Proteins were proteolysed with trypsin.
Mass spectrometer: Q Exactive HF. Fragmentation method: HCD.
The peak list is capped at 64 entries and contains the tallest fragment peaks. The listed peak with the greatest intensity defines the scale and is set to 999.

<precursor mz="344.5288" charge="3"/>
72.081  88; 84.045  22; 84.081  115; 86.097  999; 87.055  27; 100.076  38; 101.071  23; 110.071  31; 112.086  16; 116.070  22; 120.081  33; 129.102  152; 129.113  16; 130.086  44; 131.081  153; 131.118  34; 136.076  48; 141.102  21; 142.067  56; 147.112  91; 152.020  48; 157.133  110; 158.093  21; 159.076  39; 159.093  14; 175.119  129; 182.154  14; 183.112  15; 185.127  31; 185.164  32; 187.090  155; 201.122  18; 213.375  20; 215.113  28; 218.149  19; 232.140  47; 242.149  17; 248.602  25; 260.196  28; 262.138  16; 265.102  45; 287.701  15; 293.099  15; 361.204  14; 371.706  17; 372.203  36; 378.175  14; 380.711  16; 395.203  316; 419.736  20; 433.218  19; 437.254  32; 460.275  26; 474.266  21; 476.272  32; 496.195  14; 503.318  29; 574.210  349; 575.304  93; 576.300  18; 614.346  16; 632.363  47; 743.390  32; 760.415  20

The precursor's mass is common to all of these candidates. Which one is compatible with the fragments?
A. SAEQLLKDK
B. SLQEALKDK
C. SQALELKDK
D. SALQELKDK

Answer: D (SALQELKDK). b and y ions matched to peaks: 5 for A, 4 for B, 4 for C and 8 for D.

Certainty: high
Annotated peaks: imm(E-H2O) (84.045), imm(K-NH3) (84.081), imm(L/I) (86.097), imm(Q) (101.071), y(1)-H2O (129.102), y(1)-NH3 (130.086), a(2) (131.081), y(1) (147.112), b(2) (159.076), y(2) (262.138), y(6)-H2O²⁺ (371.706), y(6)-NH3²⁺ (372.203), y(6)²⁺ (380.711), y(7)²⁺ (437.254), y(4) (503.318), y(5)-H2O (614.346), y(5) (632.363), y(6)-NH3 (743.390), y(6) (760.415)